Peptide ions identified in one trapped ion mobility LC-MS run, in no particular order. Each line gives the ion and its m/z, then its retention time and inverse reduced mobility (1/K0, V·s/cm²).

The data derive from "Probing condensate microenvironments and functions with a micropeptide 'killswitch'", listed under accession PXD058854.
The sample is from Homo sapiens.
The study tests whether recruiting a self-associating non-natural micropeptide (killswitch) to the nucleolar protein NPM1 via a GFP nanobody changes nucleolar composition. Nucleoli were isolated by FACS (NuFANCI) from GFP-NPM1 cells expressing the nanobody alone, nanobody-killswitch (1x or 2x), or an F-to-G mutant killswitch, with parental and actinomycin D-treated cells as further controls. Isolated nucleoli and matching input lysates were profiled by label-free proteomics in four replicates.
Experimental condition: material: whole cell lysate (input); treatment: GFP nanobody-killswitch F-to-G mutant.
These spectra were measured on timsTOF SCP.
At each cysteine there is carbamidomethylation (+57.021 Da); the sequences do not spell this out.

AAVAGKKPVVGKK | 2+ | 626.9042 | 10.6 min | 0.973
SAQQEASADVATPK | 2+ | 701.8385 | 15.1 min | 0.971
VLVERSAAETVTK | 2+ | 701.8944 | 18.2 min | 1.010
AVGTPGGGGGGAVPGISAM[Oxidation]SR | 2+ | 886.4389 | 32.2 min | 1.066
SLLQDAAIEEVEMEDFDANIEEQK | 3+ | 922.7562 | 55.5 min | 1.133
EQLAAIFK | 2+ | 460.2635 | 36.0 min | 0.814
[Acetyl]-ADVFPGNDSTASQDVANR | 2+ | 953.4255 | 34.0 min | 1.124
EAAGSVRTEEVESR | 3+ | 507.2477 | 12.9 min | 0.769
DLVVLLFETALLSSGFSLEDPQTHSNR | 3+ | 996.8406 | 68.0 min | 1.127
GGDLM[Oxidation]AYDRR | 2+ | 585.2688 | 18.7 min | 0.915
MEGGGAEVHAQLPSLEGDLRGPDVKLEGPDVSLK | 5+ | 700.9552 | 43.4 min | 0.991
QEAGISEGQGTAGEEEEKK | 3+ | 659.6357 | 12.8 min | 0.933
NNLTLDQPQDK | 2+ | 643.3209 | 19.4 min | 0.939
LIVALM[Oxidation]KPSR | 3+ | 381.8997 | 32.5 min | 0.742
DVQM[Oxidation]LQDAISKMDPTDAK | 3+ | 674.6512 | 41.2 min | 0.910
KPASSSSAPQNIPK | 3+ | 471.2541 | 12.9 min | 0.805
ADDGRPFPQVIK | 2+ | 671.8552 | 28.4 min | 0.971
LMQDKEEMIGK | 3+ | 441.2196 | 18.6 min | 0.703
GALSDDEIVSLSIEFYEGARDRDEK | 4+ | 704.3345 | 53.0 min | 0.925
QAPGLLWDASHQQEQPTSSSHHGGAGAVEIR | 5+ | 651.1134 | 31.0 min | 0.950
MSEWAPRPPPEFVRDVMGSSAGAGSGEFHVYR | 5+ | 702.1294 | 45.8 min | 0.985
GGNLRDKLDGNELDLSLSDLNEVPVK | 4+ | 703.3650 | 45.6 min | 0.957
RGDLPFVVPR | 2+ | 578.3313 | 34.8 min | 0.923
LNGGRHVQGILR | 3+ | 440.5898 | 16.2 min | 0.843
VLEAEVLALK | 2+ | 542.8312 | 39.9 min | 0.892
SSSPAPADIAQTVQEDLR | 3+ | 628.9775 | 43.8 min | 0.845
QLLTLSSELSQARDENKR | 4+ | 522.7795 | 32.7 min | 0.829
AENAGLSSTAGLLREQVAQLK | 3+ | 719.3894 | 42.7 min | 0.968
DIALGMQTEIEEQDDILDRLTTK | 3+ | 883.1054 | 54.4 min | 1.042
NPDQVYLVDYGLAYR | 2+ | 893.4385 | 44.1 min | 1.113
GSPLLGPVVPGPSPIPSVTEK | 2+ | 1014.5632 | 47.7 min | 1.171
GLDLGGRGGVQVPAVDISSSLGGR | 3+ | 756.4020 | 44.0 min | 0.933
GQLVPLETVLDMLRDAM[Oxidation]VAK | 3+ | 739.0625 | 63.2 min | 0.967
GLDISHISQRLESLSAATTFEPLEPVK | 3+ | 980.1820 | 56.0 min | 1.179
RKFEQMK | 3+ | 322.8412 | 10.9 min | 0.653
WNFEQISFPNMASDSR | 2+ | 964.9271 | 51.1 min | 1.144
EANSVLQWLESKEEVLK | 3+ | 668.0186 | 52.7 min | 0.894
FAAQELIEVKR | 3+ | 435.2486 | 32.9 min | 0.730
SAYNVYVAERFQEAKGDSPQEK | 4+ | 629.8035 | 29.5 min | 0.919
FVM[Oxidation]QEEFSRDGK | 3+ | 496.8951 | 27.1 min | 0.770
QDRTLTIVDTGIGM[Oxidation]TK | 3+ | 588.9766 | 37.0 min | 0.900
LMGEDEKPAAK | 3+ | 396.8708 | 13.0 min | 0.747
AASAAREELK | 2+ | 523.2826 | 11.2 min | 0.889
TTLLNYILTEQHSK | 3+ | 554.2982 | 45.1 min | 0.816
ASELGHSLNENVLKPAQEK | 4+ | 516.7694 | 26.2 min | 0.835
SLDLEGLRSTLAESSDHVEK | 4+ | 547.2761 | 40.1 min | 0.874
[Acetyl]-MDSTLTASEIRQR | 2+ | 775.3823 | 31.1 min | 1.107
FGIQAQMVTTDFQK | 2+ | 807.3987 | 40.5 min | 1.067
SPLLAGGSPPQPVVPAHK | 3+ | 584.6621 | 31.0 min | 0.856
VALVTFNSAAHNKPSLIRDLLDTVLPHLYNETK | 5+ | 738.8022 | 61.3 min | 0.987
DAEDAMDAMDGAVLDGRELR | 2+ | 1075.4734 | 42.4 min | 1.295
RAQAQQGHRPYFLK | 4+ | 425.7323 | 15.4 min | 0.751
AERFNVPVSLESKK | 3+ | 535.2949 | 28.1 min | 0.821
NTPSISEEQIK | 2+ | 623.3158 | 21.5 min | 0.931
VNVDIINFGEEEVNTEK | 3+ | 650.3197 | 44.8 min | 0.908
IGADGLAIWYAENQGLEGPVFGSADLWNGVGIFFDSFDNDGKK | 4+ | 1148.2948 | 53.8 min | 1.140
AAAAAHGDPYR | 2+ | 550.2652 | 11.9 min | 0.871